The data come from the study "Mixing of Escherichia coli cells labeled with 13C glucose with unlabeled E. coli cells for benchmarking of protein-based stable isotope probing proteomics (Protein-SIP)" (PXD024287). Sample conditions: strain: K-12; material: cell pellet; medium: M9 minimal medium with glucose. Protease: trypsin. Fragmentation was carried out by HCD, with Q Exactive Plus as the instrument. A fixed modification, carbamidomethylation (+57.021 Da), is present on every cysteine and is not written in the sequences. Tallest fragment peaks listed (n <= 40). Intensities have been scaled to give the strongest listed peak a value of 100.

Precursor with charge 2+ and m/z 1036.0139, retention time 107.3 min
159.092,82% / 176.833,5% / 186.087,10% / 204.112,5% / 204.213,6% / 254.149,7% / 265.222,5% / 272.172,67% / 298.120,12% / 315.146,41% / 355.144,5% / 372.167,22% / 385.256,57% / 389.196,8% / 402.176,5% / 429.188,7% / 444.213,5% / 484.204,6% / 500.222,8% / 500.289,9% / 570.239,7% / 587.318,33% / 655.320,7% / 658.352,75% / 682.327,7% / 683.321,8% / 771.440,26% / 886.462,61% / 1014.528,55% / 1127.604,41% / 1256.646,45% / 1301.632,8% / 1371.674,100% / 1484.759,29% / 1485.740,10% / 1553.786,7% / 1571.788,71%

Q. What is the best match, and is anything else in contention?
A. ANWQSIDELQDIASDLPR
Match confidence: 0.90

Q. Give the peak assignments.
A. [(159.092, "imm. W"), (186.087, "b2"), (272.172, "y2"), (315.146, "internal WQ"), (355.144, "b3-NH3"), (372.167, "b3"), (385.256, "y3"), (402.176, "internal WQS"), (429.188, "internal NWQ"), (500.222, "b4"), (587.318, "y5"), (658.352, "y6"), (682.327, "b6-H2O"), (683.321, "b6-NH3"), (771.440, "y7"), (886.462, "y8"), (1014.528, "y9"), (1127.604, "y10"), (1256.646, "y11"), (1371.674, "y12"), (1484.759, "y13"), (1553.786, "y14-H2O"), (1571.788, "y14")]

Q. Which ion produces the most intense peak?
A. The m/z 1371.674 peak is y12, meaning the last 12 residues (DELQDIASDLPR), charge 1+.

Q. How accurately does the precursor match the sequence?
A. Calculated m/z 1036.0082 implies an error of +5.5 ppm.

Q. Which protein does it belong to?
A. Protein YecM (yecM, P52007), residues 2 to 19.